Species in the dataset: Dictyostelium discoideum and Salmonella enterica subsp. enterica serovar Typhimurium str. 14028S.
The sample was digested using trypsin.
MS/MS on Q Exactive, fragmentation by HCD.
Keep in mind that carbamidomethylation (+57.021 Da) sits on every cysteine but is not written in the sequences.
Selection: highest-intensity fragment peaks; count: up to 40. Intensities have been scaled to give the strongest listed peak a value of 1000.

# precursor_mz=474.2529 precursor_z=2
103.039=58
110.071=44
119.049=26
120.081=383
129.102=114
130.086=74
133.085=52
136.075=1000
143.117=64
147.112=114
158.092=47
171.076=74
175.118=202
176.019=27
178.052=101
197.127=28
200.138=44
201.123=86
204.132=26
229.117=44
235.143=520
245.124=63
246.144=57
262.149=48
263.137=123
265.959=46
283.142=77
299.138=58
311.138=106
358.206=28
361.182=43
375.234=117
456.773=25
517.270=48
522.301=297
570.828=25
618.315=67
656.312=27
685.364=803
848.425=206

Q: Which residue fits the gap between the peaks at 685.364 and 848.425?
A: The gap equals 163.061 and corresponds to tyrosine (Y), which has a residue mass of 163.063.

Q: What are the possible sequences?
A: VYYFISR
Confidence: almost certain, 99%

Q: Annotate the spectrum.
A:
y1+ +R 175.118
y2+ +S 262.149
y3+ +I 375.234
y4+ +F 522.301
y5+ +Y 685.364
y6+ +Y 848.425
b2+ +VY 263.137
y1-NH3+ 158.092
y3-NH3+ 358.206
a2+ 235.143
int IS 201.123
int YF-CO 283.142
int YF 311.138
F immonium 120.081
Y immonium 136.075

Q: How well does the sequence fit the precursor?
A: Expected m/z 474.2529; deviation 0.0 ppm.